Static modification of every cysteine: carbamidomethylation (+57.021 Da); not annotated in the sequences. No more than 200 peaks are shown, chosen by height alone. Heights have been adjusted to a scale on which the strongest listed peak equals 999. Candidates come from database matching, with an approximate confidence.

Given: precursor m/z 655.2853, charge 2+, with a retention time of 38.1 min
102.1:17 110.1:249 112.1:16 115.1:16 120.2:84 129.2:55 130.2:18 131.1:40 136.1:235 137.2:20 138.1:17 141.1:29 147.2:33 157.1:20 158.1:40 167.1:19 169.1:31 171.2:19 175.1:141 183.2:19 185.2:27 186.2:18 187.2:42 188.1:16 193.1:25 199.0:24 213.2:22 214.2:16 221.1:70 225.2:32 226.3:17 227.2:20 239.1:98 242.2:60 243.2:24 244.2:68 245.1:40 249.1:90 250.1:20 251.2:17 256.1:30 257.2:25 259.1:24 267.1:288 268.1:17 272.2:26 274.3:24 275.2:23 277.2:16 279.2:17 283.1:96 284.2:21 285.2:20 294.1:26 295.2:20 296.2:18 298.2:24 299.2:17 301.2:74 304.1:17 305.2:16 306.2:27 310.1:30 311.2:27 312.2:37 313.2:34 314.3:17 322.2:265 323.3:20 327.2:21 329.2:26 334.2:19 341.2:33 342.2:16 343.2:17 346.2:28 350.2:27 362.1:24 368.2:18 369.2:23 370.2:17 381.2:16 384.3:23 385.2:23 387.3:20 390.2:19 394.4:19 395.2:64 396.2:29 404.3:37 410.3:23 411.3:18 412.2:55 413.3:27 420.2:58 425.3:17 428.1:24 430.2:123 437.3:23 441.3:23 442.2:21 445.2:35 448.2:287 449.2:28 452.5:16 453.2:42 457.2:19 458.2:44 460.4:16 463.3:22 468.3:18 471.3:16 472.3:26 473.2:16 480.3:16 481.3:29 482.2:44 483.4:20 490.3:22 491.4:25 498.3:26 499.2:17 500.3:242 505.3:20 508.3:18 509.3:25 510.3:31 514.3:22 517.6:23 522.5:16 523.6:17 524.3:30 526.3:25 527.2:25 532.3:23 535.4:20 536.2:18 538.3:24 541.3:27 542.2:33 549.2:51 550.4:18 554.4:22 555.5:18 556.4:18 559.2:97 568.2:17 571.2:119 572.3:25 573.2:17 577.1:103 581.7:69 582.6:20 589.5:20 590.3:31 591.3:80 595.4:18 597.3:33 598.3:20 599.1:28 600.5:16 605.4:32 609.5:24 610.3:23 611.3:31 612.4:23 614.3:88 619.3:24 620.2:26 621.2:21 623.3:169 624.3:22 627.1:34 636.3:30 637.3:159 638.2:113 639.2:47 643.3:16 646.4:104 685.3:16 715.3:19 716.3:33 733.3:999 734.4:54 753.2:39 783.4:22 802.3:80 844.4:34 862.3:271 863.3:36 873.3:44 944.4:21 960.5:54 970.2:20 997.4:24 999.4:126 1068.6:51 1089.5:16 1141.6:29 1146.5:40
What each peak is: 175.1 is y1 | 306.2 is y2 | 636.3 is y5 | 733.3 is y6 | 862.3 is y7 | 999.4 is y8 | 500.3 is y8 2+ | 448.2 is b3 | 577.1 is b4 | 157.1 is y1-H2O | 716.3 is y6-NH3 | 844.4 is y7-H2O | 430.2 is b3-H2O | 559.2 is b4-H2O | 283.1 is a2 | 646.4 is precursor-H2O 2+ | 110.1 is imm(H) | 136.1 is imm(Y) | 449.2 is b3 isotope | 734.4 is y6 isotope | 863.3 is y7 isotope
Rank 1: FYHEPSENMR (very high)
Mods: none
Theoretical neutral mass: 1308.5557 Da
Precursor error: +0.2 ppm
Intensity explained: 36%
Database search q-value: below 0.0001
Measured neutral mass: 1308.556 Da
Residues whose order the peaks leave open: F1-Y2, S6-N8

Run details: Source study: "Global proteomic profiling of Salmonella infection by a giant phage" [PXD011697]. Source species: Salmonella phage SPN3US. Recorded for this sample: material: cells; medium: M9CA medium with glucose. Digestion of the proteins employed trypsin. The data come from Orbitrap Fusion Lumos. Expect fragment mass errors of up to 0.5 m/z.